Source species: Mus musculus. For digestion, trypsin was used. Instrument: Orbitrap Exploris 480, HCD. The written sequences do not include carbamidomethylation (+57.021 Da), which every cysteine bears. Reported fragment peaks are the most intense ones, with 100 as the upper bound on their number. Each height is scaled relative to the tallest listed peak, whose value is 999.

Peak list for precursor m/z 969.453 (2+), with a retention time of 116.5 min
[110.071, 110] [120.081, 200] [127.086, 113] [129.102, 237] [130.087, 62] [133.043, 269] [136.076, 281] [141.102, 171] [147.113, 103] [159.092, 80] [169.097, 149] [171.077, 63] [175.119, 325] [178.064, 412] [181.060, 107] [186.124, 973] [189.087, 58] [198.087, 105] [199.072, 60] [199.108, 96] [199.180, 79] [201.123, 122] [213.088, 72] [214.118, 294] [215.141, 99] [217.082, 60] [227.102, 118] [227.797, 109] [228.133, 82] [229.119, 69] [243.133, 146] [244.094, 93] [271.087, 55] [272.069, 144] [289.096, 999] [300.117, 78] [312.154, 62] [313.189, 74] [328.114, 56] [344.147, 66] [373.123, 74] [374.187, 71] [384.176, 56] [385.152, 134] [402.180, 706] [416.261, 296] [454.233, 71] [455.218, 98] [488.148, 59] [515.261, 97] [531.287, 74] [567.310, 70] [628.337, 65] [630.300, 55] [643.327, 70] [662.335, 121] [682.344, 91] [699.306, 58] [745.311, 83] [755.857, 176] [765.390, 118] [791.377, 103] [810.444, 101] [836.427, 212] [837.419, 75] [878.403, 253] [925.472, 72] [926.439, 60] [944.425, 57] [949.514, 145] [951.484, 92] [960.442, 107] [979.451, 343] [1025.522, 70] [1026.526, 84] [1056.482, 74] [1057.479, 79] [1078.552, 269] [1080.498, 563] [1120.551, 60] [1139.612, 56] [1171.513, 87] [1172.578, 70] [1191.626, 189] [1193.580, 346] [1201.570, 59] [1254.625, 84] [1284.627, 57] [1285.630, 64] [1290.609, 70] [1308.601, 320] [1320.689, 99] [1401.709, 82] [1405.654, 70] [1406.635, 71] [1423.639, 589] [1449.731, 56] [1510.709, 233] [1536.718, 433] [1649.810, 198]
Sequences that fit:
  CQLLDDLTTSEMDQLR (confidence 0.99)
Mods: only the fixed ones
Calculated monoisotopic mass: 1936.8870 Da
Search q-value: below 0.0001
Protein match: Ubiquitin carboxyl-terminal hydrolase 24 (Usp24, B1AY13)
Organism: Mus musculus
Observed mass: 1936.891 Da
Stretches of unproven order: C1-Q2, Q14-L15
Ions assigned: 175.119 -> y1 | 416.261 -> y3 | 531.287 -> y4 | 662.335 -> y5 | 791.377 -> y6 | 878.403 -> y7 | 979.451 -> y8 | 1080.498 -> y9 | 1193.580 -> y10 | 1308.601 -> y11 | 1423.639 -> y12 | 1536.718 -> y13 | 1649.810 -> y14 | 289.096 -> b2 | 402.180 -> b3 | 515.261 -> b4 | 745.311 -> b6 | 1290.609 -> y11-H2O | 271.087 -> b2-H2O | 272.069 -> b2-NH3 | 385.152 -> b3-NH3 | 133.043 -> a1 | 374.187 -> a3 | 960.442 -> precursor-H2O 2+ | 171.077 -> internal TS-H2O | 189.087 -> internal TS | 199.072 -> internal SE-H2O | 201.123 -> internal LD-CO | 215.141 -> internal LT | 217.082 -> internal SE | 229.119 -> internal LD | 244.094 -> internal DQ | 344.147 -> internal LDD